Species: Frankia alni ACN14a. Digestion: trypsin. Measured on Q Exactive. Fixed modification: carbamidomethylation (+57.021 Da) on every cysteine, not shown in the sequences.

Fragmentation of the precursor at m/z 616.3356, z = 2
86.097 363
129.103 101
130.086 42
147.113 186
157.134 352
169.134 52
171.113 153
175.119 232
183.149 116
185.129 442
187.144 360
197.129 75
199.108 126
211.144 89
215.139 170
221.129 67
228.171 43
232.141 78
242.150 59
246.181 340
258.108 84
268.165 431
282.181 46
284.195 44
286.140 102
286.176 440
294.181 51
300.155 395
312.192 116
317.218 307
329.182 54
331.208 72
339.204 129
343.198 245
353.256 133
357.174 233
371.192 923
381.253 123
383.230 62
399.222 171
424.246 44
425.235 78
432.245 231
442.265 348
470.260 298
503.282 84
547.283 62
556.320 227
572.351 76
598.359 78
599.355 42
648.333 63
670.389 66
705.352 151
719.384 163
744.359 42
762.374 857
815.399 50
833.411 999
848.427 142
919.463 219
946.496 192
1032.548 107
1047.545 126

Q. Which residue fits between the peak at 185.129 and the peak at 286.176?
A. The spacing comes out at 101.047. That corresponds to threonine (T), residue mass 101.048.

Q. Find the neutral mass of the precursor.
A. It is 1230.657 Da, since (m/z − 1.00728) × 2 gives that value.

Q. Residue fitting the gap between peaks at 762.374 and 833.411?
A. The peaks are 71.037 apart, matching alanine (A) with residue mass 71.037.

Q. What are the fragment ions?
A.
86.097	L/I immonium
157.134	a2
175.119	y1
185.129	b2
187.144	int(LT-CO)
197.129	int(LT-H2O)
215.139	int(LT)
232.141	y2
242.150	int(IAG)
268.165	b3-H2O
286.140	int(EVG)
286.176	b3
331.208	y3
343.198	int(TIAG)
381.253	b4-H2O
547.283	y5
648.333	y6
705.352	y7
744.359	y8-H2O
762.374	y8
815.399	y9-H2O
833.411	y9
946.496	y10
1047.545	y11

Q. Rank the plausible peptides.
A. ALTIAGGTSEVGR (almost certain, 99%)

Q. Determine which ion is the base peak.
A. The ion y9 accounts for m/z 833.411: the last 9 residues (AGGTSEVGR), charge 1+.

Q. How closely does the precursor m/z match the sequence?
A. Referenced to the computed m/z of 616.3357, the error is -0.1 ppm.

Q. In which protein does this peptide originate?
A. Acyl-CoA dehydrogenase (FRAAL3976, Q0RIP9), residues 735 to 747.

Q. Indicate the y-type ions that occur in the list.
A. y1, y2, y3, y5, y6, y7, y8, y9, y10 and y11.